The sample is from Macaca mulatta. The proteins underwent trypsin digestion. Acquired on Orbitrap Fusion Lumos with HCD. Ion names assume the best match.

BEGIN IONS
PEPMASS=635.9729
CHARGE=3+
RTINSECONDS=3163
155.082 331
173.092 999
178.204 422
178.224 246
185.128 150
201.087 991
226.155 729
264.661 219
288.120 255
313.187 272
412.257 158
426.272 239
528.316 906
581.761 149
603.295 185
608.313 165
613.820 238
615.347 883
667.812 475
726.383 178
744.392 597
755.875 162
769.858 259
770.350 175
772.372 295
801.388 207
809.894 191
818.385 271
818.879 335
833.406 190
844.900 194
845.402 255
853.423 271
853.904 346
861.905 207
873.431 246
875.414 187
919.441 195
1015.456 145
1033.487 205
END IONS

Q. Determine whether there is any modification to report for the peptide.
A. Yes. Mods: carbamidomethylation on C7.

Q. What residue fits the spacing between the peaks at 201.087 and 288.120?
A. Between the peaks lies a gap of 87.033, matching serine (S), for which the residue mass is 87.032.

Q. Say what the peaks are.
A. y5+ 528.316; y5++ 264.661; y6+ +S 615.347; y7+ +E 744.392; y8+ +E 873.431; y14++ 809.894; y15++ +S 853.423; b2+ +AE 201.087; b3+ +S 288.120; b7+ 772.372; b8+ +F 919.441; b9+ +N 1033.487; b10++ +E 581.761; y7-H2O+ 726.383; y14-NH3++ 801.388; y15-NH3++ 844.900; b9-H2O+ 1015.456; a2+ 173.092; internal PK 226.155; internal SPK 313.187; internal SPKV 412.257; internal SPKI 426.272; y15-NH3++ iso1 845.402

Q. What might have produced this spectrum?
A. AESPKVC[Carbamidomethyl]FNEESPKIGN (0.99)

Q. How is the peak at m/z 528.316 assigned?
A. The ion at m/z 528.316 is y5+, corresponding to the last 5 residues (PKIGN), charge 1+.

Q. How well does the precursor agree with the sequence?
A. Using the theoretical m/z of 635.9719, one obtains an error of +1.6 ppm.